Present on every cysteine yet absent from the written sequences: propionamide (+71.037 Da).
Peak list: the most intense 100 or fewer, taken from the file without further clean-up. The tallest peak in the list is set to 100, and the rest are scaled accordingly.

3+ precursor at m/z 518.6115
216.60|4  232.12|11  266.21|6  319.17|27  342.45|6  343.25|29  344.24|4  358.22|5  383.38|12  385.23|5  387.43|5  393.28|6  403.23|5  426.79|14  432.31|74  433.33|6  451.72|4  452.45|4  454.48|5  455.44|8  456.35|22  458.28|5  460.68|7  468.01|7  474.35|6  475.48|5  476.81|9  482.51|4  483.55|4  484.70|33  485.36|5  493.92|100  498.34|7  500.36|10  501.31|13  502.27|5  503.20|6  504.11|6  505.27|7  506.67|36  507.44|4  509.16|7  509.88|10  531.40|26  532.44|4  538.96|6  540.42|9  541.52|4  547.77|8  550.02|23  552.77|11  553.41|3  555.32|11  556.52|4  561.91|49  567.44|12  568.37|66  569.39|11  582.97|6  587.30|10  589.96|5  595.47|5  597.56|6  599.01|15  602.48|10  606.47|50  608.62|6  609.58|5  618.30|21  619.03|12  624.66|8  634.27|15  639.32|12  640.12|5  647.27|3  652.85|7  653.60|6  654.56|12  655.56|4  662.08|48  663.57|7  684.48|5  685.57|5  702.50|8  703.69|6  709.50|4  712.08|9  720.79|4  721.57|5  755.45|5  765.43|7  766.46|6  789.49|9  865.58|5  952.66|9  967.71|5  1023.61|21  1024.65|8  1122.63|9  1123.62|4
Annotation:
- 232.12: y2 +GR
- 319.17: y3 +S
- 432.31: y4 +I
- 531.40: y5 +V
- 602.48: y6 +A
- 493.92: y10^2
- 599.01: y12^2 +PI
- 663.57: y13^2 +E
- 358.22: b3 +IDE
- 568.37: b5 +PI
- 952.66: b9
- 476.81: b9^2
- 1023.61: b10 +A
- 1122.63: b11 +V
- 561.91: b11^2
- 618.30: b12^2 +I
- 662.08: b13^2 +S
- 654.56: y13-H2O^2
- 712.08: y14-H2O^2
- 433.33: y4 iso1
- 532.44: y5 iso1
- 569.39: b5 iso1
- 1024.65: b10 iso1
- 1123.62: b11 iso1
Top hit: IDEPIPTGEAVISGR
Match probability: 99%
Competing matches: none
Formula: C67H112N18O24; Monoisotopic mass: 1552.8097 Da; Error: +1.9 ppm; Explained intensity: 46%; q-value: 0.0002; Observed mass: 1552.813 Da; Stretches of unproven order: I1-D2, P4-I5, P6-E9, G14-R15

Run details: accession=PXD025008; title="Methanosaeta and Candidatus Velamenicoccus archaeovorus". Sample conditions: run type: fraction series; organism: Methanosaeta and Candidatus Velamenicoccus archaeovorus (enrichment culture); material: cells; medium: methanogenic medium with limonene as carbon source; extract: 10 000 S pellet (10kS cells); fraction: gel slice 04. Digestion was done with trypsin. Instrument: LTQ Orbitrap Velos; fragmentation: CID. Expect fragment mass errors of up to 0.5 m/z.